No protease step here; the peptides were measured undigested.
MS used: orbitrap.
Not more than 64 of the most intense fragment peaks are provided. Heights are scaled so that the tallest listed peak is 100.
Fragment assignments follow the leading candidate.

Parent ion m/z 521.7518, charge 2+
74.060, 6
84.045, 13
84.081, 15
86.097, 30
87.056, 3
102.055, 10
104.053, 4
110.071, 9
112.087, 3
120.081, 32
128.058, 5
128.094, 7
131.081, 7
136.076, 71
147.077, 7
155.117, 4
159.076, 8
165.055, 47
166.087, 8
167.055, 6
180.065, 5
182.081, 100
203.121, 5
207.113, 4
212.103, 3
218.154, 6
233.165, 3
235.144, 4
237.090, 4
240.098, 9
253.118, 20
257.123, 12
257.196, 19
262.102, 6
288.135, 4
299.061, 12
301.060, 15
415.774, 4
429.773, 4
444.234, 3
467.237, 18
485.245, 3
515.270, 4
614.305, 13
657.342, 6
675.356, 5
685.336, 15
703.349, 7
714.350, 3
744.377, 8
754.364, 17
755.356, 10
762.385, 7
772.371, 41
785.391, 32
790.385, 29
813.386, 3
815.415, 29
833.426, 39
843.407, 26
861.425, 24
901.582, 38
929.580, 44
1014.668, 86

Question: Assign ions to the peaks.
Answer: 182.081 is y1 | 253.118 is y2 | 714.350 is y6 | 785.391 is y7 | 485.245 is b4 | 703.349 is b6 | 790.385 is b7 | 861.425 is b8 | 240.098 is b2-H2O | 467.237 is b4-H2O | 614.305 is b5-H2O | 685.336 is b6-H2O | 772.371 is b7-H2O | 843.407 is b8-H2O | 102.055 is a1 | 675.356 is a6 | 762.385 is a7 | 833.426 is a8 | 131.081 is AS-CO internal | 159.076 is AS internal | 84.045 is immonium E-H2O | 112.087 is immonium R-NH3 | 120.081 is immonium F | 136.076 is immonium Y

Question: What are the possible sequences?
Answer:
1. EQARFASAY: 99%

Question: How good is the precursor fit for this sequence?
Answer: We calculate m/z 521.7513, so the error is +1.0 ppm.

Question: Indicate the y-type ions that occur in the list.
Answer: y1, y2, y6 and y7.

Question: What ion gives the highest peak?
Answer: The peak at m/z 182.081 comes from y1, that is, the last residue (Y), charge 1+.

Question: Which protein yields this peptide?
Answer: Protein prenyltransferase alpha subunit repeat-containing protein 1 (PTAR1, Q7Z6K3), residues 385 to 393.